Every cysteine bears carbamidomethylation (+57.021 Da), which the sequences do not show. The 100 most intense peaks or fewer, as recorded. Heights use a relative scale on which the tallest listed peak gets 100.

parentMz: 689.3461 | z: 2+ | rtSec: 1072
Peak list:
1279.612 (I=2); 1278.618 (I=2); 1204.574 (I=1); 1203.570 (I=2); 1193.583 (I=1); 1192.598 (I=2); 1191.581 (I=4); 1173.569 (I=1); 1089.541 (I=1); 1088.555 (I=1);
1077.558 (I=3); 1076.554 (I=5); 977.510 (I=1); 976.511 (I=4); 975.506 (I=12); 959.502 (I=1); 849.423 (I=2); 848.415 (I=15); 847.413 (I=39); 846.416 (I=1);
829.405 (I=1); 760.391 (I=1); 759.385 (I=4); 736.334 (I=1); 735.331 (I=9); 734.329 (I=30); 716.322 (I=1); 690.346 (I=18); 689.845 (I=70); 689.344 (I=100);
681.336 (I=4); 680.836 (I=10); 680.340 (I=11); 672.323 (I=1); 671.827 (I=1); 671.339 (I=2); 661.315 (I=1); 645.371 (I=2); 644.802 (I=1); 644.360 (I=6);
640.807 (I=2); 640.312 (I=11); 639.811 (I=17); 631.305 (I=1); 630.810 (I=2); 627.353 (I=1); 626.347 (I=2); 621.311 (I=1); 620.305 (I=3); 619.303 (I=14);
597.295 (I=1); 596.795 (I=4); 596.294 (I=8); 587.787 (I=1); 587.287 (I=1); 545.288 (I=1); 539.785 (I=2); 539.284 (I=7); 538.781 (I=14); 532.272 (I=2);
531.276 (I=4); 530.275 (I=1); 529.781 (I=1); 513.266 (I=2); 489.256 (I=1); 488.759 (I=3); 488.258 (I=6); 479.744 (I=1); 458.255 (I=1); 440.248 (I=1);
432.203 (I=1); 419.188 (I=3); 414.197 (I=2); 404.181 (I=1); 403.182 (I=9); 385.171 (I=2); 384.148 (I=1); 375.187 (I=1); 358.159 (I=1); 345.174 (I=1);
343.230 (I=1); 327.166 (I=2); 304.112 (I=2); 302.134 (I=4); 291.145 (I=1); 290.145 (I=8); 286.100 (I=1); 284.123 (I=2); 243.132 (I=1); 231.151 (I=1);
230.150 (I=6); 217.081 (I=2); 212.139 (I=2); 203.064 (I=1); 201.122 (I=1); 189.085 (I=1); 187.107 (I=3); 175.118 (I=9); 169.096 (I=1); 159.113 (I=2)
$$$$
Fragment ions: y1 +R 175.118; y2 +D 290.145; y3 +E 419.188; y4 +I 532.272; y5 +S 619.303; y6 +D 734.329; y7 +I 847.413; y8 +K 975.506; y8^2 488.258; y9 +T 1076.554; y9^2 538.781; y10 +D 1191.581; y10^2 596.294; y11 +S 1278.618; y11^2 639.811; b2 +VS 187.107; b3 +D 302.134; b4 +T 403.182; b5 +K 531.276; b6 +I 644.360; b7 +D 759.385; b8 +S 846.416; b9 +I 959.502; b11 +ED 1203.570; y6-H2O 716.322; y8-NH3^2 479.744; y9-H2O^2 529.781; y10-H2O 1173.569; y10-H2O^2 587.287; y11-H2O^2 630.810; b2-H2O 169.096; b3-H2O 284.123; b4-H2O 385.171; b5-H2O 513.266; b6-H2O 626.347; a2 159.113; a4 375.187; precursor-H2O^2 680.340; precursor^2 689.344; int. DT-CO 189.085; int. SI 201.122; int. SD 203.064; int. TK-H2O 212.139; int. DT 217.081; int. TK 230.150; int. IE 243.132; int. SDT-H2O 286.100; int. SDT 304.112; int. DTK-H2O 327.166; int. DTK 345.174; int. IED 358.159; int. TK isotope 231.151; y2 isotope 291.145; b4 isotope 404.181; y8^2 isotope 488.759; y9^2 isotope 539.284; y9^2 2nd isotope 539.785; y10-H2O^2 isotope 587.787; y10^2 isotope 596.795; y10^2 2nd isotope 597.295; y5 isotope 620.305; y5 2nd isotope 621.311; b6-H2O isotope 627.353; y11-H2O^2 isotope 631.305; y11^2 isotope 640.312; precursor-H2O^2 isotope 680.836; precursor-H2O^2 2nd isotope 681.336; precursor^2 isotope 689.845; precursor^2 2nd isotope 690.346; y6 isotope 735.331; y6 2nd isotope 736.334; b7 isotope 760.391; y7 isotope 848.415; y7 2nd isotope 849.423; y8 isotope 976.511; y8 2nd isotope 977.510; y9 isotope 1077.558; b11 isotope 1204.574; y11 isotope 1279.612
Proposed peptide: VSDTKIDSIEDR, secure, 99%
Calculated monoisotopic mass: 1376.6783 Da; Share of listed intensity explained: 96%; From protein: FAS-associated death domain protein (FADD, Q13158); Protein's organism: Homo sapiens; Observed mass: 1376.678 Da; Residues whose order the peaks leave open: none

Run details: The origin of the sample is Homo sapiens. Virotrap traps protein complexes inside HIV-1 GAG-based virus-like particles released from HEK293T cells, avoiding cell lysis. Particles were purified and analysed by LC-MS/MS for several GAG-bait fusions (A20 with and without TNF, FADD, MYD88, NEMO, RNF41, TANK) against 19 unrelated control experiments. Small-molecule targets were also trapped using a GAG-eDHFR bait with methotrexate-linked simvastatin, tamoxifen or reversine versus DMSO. Conditions of this sample: strain: HEK293T; material: virus-like particles; genotype: GAG-FADD bait. Proteins were subjected to digestion with trypsin. How were the ions fragmented? By HCD.